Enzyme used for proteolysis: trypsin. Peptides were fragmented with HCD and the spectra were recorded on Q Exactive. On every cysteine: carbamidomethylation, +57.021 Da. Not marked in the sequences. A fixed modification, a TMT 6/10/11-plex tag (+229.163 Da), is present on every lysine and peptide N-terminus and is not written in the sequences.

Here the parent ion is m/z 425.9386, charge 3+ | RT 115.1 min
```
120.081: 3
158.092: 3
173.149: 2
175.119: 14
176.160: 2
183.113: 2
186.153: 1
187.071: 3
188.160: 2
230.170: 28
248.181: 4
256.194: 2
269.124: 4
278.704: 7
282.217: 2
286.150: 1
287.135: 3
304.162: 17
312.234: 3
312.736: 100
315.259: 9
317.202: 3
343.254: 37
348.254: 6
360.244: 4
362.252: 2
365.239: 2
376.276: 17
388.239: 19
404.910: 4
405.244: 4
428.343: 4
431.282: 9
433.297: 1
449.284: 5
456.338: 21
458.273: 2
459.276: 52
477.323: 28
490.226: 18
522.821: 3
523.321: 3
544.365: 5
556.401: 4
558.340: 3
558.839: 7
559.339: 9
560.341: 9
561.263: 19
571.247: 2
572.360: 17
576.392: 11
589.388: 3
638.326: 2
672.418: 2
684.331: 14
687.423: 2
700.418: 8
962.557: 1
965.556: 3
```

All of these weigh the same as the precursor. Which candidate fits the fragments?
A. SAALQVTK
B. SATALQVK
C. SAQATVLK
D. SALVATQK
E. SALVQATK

Pick A, SAALQVTK.

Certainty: 99%
Matched peaks: y1 (376.276) | y2 (477.323) | y3 (576.392) | b1 (317.202) | b2 (388.239) | b3 (459.276) | b4 (572.360) | b5 (700.418) | y4-NH3 (687.423) | a2 (360.244) | a3 (431.282) | a4 (544.365) | tag ion (230.170)